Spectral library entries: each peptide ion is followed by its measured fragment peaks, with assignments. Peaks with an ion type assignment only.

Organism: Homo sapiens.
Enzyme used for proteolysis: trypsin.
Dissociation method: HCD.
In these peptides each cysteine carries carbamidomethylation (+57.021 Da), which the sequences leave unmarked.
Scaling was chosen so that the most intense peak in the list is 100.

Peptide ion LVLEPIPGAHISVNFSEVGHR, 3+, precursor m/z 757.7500
120.0814: 25 (Imm-F),
173.1283: 6 (internal IS-CO),
175.1192: 9 (y1),
183.1496: 17 (internal PI-CO),
185.1648: 44 (a2),
201.1236: 6 (internal IS),
211.1441: 15 (internal PI),
213.1597: 39 (b2),
215.1385: 8 (internal LE-CO),
226.1196: 5 (internal PGA),
243.1339: 19 (internal LE),
326.2439: 9 (b3),
363.1784: 6 (internal PGAH),
468.2680: 5 (y4),
476.2596: 8 (internal PGAHI),
691.3595: 6 (y12^2+),
803.9075: 100 (y15^2+),
908.9747: 47 (y17^2+),
945.4573: 7 (y8),
964.9890: 8 (y18-NH3^2+),
1030.0389: 7 (y19^2+),
1131.5554: 32 (y10),
1244.6389: 7 (y11),
1606.8044: 7 (y15)
How sure: 0.99

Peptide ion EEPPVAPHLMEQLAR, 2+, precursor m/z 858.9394
110.0712: 1 (Imm-H),
169.1330: 2 (internal PV-CO),
175.1188: 2 (y1),
195.1121: 2 (internal PP),
197.1275: 1 (internal PV),
231.0979: 2 (a2),
235.1185: 7 (internal PH),
241.0822: 1 (b2-H2O),
259.0923: 5 (b2),
268.1661: 1 (internal PVA),
294.1804: 8 (internal PPV),
338.1329: 2 (b3-H2O),
365.2169: 15 (internal PPVA),
487.2973: 2 (y4),
499.2648: 8 (y8^2+),
547.7937: 11 (y9^2+),
583.3105: 2 (y10^2+),
599.3310: 2 (internal PPVAPH),
616.3385: 3 (y5),
623.3048: 2 (b6),
681.3738: 9 (y12^2+),
729.8964: 100 (y13^2+),
747.3818: 7 (y6),
849.9365: 7 (precursor-H2O^2+),
997.5237: 6 (y8),
1094.5737: 49 (y9),
1165.6174: 18 (y10),
1264.6864: 3 (y11),
1361.7421: 12 (y12),
1458.7952: 2 (y13)
How sure: 0.99

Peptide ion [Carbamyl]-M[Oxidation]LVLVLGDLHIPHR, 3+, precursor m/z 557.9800
163.0538: 7 (a1),
175.1194: 20 (y1),
185.1648: 28 (internal LV-CO),
191.0488: 64 (b1),
213.1600: 29 (internal LV),
251.1504: 9 (internal LH),
286.1398: 3 (internal LGD),
304.1325: 32 (b2),
326.2438: 12 (internal LVL),
330.1881: 8 (y5^2+),
375.2039: 6 (a3),
386.7307: 9 (y6^2+),
409.2310: 100 (y3),
423.1991: 4 (internal GDLH),
472.7579: 20 (y8^2+),
516.2888: 3 (b4),
522.3179: 29 (y4),
529.2998: 41 (y9^2+),
578.8337: 24 (y10^2+),
635.3739: 39 (y11^2+),
659.3752: 27 (y5),
684.9084: 6 (y12^2+),
685.4092: 6 (y12^2+ 13C),
741.4490: 3 (y13^2+),
772.4619: 14 (y6),
887.4780: 8 (y7),
944.5090: 39 (y8),
1057.5906: 42 (y9),
1156.6570: 11 (y10)
How sure: 0.99